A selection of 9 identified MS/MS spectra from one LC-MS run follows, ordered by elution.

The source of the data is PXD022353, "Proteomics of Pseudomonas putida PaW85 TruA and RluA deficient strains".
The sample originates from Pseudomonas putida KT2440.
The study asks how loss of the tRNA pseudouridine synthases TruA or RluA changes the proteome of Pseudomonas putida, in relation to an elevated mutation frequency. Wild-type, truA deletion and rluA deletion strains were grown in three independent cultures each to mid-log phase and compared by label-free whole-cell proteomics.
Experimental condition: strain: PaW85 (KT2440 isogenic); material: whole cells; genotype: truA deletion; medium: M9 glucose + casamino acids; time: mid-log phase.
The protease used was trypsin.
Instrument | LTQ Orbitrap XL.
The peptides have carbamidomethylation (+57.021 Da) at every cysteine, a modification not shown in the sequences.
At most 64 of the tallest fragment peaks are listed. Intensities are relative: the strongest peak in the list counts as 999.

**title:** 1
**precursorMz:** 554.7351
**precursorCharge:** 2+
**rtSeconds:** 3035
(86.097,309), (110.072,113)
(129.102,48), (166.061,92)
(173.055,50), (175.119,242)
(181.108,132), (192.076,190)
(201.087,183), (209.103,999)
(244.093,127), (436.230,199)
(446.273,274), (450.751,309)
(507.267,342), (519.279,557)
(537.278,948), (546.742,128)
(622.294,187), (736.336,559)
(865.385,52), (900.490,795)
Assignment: GDAENDAFNR
Estimated probability: 99%
Could also be: none in contention
Precursor mass error: -2.2 ppm
From protein: NAD-specific glutamate dehydrogenase (gdhB, Q88L55)
Measured neutral mass: 1107.456 Da
Assigned peaks:
y6 736.336
y4 507.267
y1 175.119
y3 436.230
y5 622.294
b3 244.093
y7 865.385
b2 173.055

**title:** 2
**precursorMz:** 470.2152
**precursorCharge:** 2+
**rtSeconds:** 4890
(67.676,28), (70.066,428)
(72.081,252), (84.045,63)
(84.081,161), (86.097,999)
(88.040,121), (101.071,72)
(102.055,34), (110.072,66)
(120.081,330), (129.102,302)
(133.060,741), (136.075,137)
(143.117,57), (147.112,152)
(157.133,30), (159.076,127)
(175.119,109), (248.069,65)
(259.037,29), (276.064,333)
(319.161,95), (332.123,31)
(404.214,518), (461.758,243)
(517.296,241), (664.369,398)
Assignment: DCFLGAEK
Estimated probability: 99%
Could also be: none in contention
Precursor mass error: -1.0 ppm
From protein: Alanine--tRNA ligase (alaS, Q88EI8)
Measured neutral mass: 938.416 Da
Assigned peaks:
imm L/I 86.097
y4 404.214
y6 664.369
b2 276.064
imm F 120.081
y1-H2O 129.102
y5 517.296
imm K-NH3 84.081
y1 147.112
a1 88.040
a2 248.069
imm E-H2O 84.045
imm E 102.055

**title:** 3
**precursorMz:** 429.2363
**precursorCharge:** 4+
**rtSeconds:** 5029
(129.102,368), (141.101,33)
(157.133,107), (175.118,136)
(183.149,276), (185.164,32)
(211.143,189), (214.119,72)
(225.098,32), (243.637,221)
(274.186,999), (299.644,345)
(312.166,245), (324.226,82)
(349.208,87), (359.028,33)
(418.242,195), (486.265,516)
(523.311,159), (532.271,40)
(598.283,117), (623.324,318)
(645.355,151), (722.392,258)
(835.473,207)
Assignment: APDKAADPIIVHPDVR
Estimated probability: 90%
Could also be: none in contention
Precursor mass error: -2.8 ppm
From protein: 3-methylmercaptopropionyl-CoA dehydrogenase (PP_0368, Q88QW6)
Measured neutral mass: 1712.916 Da
Assigned peaks:
y2 274.186
y4 486.265
y5 623.324
internal-PI-CO 183.149
y6 722.392
y5++ 312.166
y4++ 243.637
y7 835.473
y7++ 418.242
internal-PI 211.143
y9++ 523.311
y1 175.118
internal-PDKAAD 598.283
y9+++ 349.208
internal-PII 324.226
a2 141.101

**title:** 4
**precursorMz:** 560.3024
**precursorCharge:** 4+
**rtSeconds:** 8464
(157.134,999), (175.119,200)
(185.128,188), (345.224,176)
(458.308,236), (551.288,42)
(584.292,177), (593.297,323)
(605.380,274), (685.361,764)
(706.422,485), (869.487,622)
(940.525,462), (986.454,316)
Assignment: AINELRAETGDKAYTFIAVR
Estimated probability: 90%
Could also be: none in contention
Precursor mass error: +0.0 ppm
From protein: NH(3)-dependent NAD(+) synthetase (nadE, Q88DF6)
Measured neutral mass: 2237.180 Da
Assigned peaks:
a2 157.134
b13++ 685.361
y7 869.487
y6 706.422
y8 940.525
y5 605.380
y4 458.308
y1 175.119
b2 185.128
y3 345.224

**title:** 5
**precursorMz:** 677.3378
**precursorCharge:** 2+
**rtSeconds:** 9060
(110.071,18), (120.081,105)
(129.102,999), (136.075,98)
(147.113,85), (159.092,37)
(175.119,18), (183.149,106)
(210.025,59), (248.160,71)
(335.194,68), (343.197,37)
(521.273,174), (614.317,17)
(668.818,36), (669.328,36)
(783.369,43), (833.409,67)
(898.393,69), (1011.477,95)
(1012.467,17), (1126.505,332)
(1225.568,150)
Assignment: KVDLDFDWSTK
Estimated probability: 99%
Could also be: none in contention
Precursor mass error: -0.1 ppm
From protein: Dehydrogenase (PP_1663, Q88MB1)
Measured neutral mass: 1352.661 Da
Assigned peaks:
y1-H2O 129.102
y9 1126.505
y4 521.273
y10 1225.568
imm F 120.081
y8 1011.477
y1 147.113
y2 248.160
y7 898.393
y3 335.194
b7 833.409
y6 783.369
b3 343.197
imm W 159.092
parent-NH3++ 668.818

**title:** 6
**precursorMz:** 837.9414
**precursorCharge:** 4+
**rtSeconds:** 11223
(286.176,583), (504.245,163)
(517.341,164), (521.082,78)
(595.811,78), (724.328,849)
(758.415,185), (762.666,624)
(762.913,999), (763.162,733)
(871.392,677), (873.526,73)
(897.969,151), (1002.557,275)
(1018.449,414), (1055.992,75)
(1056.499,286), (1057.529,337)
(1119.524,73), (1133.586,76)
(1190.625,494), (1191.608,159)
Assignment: WDPHTHPIVTELKGTVTFVGMEENITIKR
Estimated probability: 90%
Could also be: none in contention
Precursor mass error: +0.9 ppm
From protein: DNA-directed RNA polymerase subunit beta' (rpoC, Q88QP1)
Measured neutral mass: 3347.736 Da
Assigned peaks:
y27++++ M+1 762.913
y27++++ M+2 763.162
b7 871.392
y27++++ 762.666
y10 1190.625
y8 1002.557
y4 517.341
y16++ 897.969
y10++ 595.811
y9 1133.586
y7 873.526

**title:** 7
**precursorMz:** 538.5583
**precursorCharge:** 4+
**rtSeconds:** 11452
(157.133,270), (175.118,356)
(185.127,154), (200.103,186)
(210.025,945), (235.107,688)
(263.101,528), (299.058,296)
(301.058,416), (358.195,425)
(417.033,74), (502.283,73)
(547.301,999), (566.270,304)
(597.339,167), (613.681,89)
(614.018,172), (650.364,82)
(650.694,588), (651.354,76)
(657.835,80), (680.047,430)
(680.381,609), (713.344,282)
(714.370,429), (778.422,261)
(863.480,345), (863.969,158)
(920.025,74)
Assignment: IAQLGLKLDELLEGPTRER
Estimated probability: 99%
Could also be: none in contention
Precursor mass error: -0.8 ppm
From protein: NAD-specific glutamate dehydrogenase (gdhB, Q88L55)
Measured neutral mass: 2150.204 Da
Assigned peaks:
y18+++ M+1 680.381
y18+++ 680.047
y12++ 714.370
y6++ 358.195
y1 175.118
y15++ 863.480
a2 157.133
y13++ 778.422
y16+++ M+1 614.018
b2 185.127
y16+++ 613.681
y11++ 657.835
y16++ 920.025

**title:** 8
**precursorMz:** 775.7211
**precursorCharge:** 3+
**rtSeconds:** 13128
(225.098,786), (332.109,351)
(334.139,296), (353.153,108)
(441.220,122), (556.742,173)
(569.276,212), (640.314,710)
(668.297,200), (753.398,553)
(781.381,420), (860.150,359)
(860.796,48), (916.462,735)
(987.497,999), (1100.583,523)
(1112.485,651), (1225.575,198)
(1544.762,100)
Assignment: SHQSDLISEDILAYLAQHER
Estimated probability: 99%
Could also be: none in contention
Precursor mass error: +0.8 ppm
From protein: Sulfate adenylyltransferase subunit 1 (cysNC, Q88NA8)
Measured neutral mass: 2324.141 Da
Assigned peaks:
y8 987.497
b2 225.098
y7 916.462
y5 640.314
b10 1112.485
y6 753.398
y9 1100.583
b7 781.381
internal-SED 332.109
y4 569.276
b6 668.297
b11 1225.575
b10++ 556.742
y3 441.220
b3 353.153
y13 1544.762

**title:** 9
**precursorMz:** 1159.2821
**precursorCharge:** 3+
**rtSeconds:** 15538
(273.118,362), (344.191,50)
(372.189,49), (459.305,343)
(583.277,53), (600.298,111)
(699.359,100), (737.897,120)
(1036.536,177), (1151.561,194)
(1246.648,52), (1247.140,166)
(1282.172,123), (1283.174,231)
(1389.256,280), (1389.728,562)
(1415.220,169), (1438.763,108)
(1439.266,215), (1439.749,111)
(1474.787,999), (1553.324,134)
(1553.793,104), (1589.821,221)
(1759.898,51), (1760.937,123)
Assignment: TGNVDLVTLALNLYTQGIDPLLDFSDIDGVRK
Estimated probability: 90%
Could also be: none in contention
Precursor mass error: -0.0 ppm
From protein: 2-isopropylmalate synthase (leuA, Q88P28)
Measured neutral mass: 3474.824 Da
Assigned peaks:
y13 1474.787
b3 273.118
y4 459.305
y25++ 1389.256
y14 1589.821
y26++ M+1 1439.266
y10 1151.561
y9 1036.536
y23++ 1282.172
y13++ 737.897
b6 600.298
y26++ 1438.763
b7 699.359
b6-NH3 583.277
y22++ 1246.648
y16 1759.898
a4 344.191
b4 372.189